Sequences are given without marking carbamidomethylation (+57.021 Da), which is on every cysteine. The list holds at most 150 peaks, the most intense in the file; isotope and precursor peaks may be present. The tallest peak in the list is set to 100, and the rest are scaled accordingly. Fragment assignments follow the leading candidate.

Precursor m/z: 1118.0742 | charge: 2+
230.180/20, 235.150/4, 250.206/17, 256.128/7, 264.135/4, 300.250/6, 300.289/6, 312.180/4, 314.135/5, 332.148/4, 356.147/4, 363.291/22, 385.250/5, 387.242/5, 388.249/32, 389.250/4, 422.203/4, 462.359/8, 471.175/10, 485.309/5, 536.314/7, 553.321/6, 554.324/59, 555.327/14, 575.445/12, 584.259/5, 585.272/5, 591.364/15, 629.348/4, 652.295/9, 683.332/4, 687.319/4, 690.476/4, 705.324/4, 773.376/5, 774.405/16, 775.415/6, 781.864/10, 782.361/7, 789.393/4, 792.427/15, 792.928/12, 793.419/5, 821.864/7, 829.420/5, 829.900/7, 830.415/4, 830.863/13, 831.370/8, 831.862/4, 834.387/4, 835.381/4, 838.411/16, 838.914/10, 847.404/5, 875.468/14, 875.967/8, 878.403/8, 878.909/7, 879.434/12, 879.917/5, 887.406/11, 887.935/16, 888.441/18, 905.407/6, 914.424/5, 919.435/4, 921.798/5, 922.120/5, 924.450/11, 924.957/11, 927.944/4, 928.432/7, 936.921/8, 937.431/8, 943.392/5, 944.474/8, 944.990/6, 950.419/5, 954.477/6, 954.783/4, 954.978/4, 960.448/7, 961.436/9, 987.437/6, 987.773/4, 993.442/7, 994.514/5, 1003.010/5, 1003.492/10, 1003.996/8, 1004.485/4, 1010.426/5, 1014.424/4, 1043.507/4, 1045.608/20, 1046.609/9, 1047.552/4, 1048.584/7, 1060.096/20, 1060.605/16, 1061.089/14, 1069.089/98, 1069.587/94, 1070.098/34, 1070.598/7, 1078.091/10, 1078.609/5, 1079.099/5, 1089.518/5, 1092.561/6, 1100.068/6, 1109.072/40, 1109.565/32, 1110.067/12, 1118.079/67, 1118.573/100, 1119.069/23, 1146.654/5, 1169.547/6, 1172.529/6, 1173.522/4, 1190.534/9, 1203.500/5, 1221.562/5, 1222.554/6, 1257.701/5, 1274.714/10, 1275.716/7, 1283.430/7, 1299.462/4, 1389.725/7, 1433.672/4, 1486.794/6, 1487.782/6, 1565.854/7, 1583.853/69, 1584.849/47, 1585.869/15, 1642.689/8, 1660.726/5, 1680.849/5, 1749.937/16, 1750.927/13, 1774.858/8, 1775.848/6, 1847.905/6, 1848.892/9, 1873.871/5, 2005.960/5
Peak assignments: prec^2 13C 1118.573, prec-H3PO4^2 1069.089, prec-H3PO4^2 13C 1069.587, y14 1583.853, prec^2 1118.079, b6-H3PO4 554.324, y14 13C 1584.849, prec-H2O^2 1109.072, b4 388.249, prec-H2O^2 13C 1109.565, prec^2 13C2 1119.069, y3 363.291, y9 1045.608, b2 230.180, b17-H3PO4^2 13C 888.441, y2 250.206, b17-H3PO4^2 887.935, b16-H3PO4^2 838.411, y16-H3PO4 1749.937, y14^2 792.427, y16-H3PO4^2 875.468, b6-H3PO4 13C 555.327, y16-H3PO4 13C 1750.927, b15^2 830.863, y14^2 13C 792.928, prec-H2O^2 13C2 1110.067, y5 575.445, y16^2 13C 924.957, y16^2 924.450, b16^2 887.406, y11 1274.714, y18^2 1003.492, b15-H3PO4^2 781.864, internal PEED 471.175, b16-H3PO4^2 13C 838.914, b9 961.436, b11 1190.534, y9 13C 1046.609, b6 652.295, y16-H3PO4^2 13C 875.967, y18^2 13C 1003.996, b15^2 13C 831.370, b18-H3PO4^2 944.474, b17-H3PO4 1774.858, b16-H2O^2 878.403, b17^2 13C 937.431, b15-H2O 1642.689, b17^2 936.921, y4 462.359, b16-H2O^2 13C 878.909, internal PSA 256.128, y14-H2O 1565.854, y11 13C 1275.716, y12 1389.725, b15-H2O^2 821.864, b17-NH3^2 928.432, b15-H3PO4^2 13C 782.361, b17-H3PO4 13C 1775.848, b11-H3PO4 1092.561, y13 1486.794, b11-H2O 1172.529, y16 1847.905, y11-NH3 1257.701, internal PEEDL 584.259, y10 1146.654, y19-H3PO4^2 1003.010, b15 1660.726, b5 485.309, y18 2005.960, y19-NH3^2 1043.507, b17-H2O^2 927.944, y6 690.476, y11-NH3^2 629.348, b11-H2O 13C 1173.522, b4 13C 389.250, internal PEE 356.147
Putative peptide: K(+4)PSAPS(ph)PPDQTPEEDLVIVK(+4), 0.99
Mods: a SILAC label on K1, phosphorylation on S6 and a SILAC label on K20 | Chemical formula: C95H148[2H]8N23O36P | Error: +0.7 ppm | Cleavages seen: 14 of 19 | Species: Homo sapiens | Neutral mass: 2234.134 Da

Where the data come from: The sample analysed here came from Homo sapiens. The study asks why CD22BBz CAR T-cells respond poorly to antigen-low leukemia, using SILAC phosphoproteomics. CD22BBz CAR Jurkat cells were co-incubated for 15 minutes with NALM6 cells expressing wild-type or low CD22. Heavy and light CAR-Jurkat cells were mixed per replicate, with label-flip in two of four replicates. Sample conditions: strain: Jurkat (CD22BBz CAR clone) co-incubated with NALM6; material: cells; time: 15 min co-incubation; extract: phosphopeptides (TiO2 and Fe-NTA enrichment); fraction: high pH fraction 5. Digestion protease: trypsin. These are HCD spectra acquired on Q Exactive HF-X.